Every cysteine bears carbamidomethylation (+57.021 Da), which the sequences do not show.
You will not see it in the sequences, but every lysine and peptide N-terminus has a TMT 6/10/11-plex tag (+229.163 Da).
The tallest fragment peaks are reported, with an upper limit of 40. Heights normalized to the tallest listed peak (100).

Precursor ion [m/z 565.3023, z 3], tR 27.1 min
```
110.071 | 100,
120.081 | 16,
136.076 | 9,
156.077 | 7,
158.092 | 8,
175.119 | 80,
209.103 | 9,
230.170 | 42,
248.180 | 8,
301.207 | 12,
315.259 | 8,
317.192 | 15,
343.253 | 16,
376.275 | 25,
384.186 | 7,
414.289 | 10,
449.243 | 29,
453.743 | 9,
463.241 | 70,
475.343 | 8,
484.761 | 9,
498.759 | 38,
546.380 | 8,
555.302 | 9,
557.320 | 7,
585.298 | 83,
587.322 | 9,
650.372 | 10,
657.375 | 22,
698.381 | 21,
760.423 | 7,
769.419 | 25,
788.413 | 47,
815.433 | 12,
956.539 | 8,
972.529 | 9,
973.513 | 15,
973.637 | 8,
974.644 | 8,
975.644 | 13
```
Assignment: LEQGMHALPSPER
Est. probability: 99%
Modifications: only the fixed ones
Formula: C70[13C]4H121N20[15N]O22S
Intensity explained: 70%
Cleavages seen: 7 of 12
From protein: Type I restriction enzyme HsdR N-terminal domain-containing protein (E8L03_15005, A0ABX6NHU2)
Protein's organism: Oceanidesulfovibrio marinus
Neutral mass: 1692.885 Da
Residues whose order the peaks leave open: E2-G4, P9-E12
Identified fragments: immonium H = 110.071, y1-NH3+ = 158.092, y1+ = 175.119, internal HA = 209.103, cleaved tag = 230.170, a1+ = 315.259, b1+ = 343.253, y3-NH3+ = 384.186, y8++ = 453.743, b6++ = 463.241, b7++ = 498.759, b8++ = 555.302, y5+ = 585.298, b4+ = 657.375, y6+ = 698.381, a5+ = 760.423, y7+ = 769.419, b5+ = 788.413

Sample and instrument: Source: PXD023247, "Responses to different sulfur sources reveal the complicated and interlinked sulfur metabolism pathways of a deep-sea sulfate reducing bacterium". Source species: Oceanidesulfovibrio marinus. Conditions of this sample: run type: fraction series; strain: CS1; material: cells. Protease for the digest: trypsin. Instrument and fragmentation method: Q Exactive Plus, HCD.